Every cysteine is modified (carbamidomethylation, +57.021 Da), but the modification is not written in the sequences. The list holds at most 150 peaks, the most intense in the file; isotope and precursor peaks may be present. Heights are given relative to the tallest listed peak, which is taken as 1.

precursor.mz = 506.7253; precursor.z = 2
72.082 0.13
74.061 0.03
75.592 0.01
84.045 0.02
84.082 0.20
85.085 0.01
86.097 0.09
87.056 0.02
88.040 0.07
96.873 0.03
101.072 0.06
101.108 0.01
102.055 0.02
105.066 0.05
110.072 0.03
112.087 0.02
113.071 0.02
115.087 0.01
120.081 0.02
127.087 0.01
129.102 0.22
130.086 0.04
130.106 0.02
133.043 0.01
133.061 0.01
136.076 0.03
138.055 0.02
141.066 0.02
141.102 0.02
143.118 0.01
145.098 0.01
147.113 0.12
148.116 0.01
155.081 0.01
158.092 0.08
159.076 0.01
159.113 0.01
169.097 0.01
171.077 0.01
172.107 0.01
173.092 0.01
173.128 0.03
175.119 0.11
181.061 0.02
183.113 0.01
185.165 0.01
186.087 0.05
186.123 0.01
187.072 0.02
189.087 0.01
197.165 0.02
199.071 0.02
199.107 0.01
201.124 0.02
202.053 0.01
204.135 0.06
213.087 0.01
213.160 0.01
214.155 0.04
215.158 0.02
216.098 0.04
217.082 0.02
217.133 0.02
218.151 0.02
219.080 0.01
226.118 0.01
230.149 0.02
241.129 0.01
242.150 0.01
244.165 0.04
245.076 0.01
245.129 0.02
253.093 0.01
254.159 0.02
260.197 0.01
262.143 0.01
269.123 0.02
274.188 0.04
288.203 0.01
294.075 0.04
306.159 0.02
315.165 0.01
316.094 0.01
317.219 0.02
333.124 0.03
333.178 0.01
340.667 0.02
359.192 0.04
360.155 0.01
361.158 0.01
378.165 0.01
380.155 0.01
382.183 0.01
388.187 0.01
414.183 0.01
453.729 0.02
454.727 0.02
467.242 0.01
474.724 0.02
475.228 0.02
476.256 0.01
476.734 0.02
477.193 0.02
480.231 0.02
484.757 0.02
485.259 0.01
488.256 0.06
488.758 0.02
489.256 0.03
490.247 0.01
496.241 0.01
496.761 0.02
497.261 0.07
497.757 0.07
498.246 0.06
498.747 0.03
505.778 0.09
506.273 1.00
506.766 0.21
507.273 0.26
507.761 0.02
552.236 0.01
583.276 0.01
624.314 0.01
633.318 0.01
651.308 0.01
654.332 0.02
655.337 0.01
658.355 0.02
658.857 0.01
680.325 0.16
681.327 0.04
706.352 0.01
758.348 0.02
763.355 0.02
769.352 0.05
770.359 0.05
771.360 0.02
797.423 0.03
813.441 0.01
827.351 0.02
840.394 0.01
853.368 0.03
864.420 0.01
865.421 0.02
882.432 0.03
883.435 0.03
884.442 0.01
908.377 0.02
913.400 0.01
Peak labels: 147.113 y1, 204.135 y2, 333.178 y3, 496.241 y4, 583.276 y5, 680.325 y6, 340.667 y6(2+), 414.183 y7(2+), 186.087 b2, 333.124 b3, 129.102 y1-H2O, 130.086 y1-NH3, 186.123 y2-H2O, 315.165 y3-H2O, 382.183 y7-CH4SO(2+), 269.123 b3-CH4SO, 316.094 b3-NH3, 87.056 a1, 158.092 a2, 474.724 parent-CH4SO(2+), 84.045 imm E-H2O, 84.082 imm K-NH3, 101.108 imm K, 102.055 imm E, 136.076 imm Y, 85.085 imm K-NH3 iso1, 130.106 y1-H2O iso1, 148.116 y1 iso1, 475.228 parent-CH4SO(2+) iso1, 681.327 y6 iso1
Candidate peptides:
1) NAM[Oxidation]PSYEGK, high
PTMs: oxidation on M3 | Elemental formula: C42H65N11O16S | Theoretical neutral mass: 1011.4331 Da | Mass error: +2.9 ppm | Matched intensity: 23% | Measured neutral mass: 1011.436 Da

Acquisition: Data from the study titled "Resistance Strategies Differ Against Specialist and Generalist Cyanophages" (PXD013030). The sample: organism: Synechococcus; treatment: cyanophage infection. Enzymatic digestion was performed using trypsin. Acquisition: HCD on Q Exactive.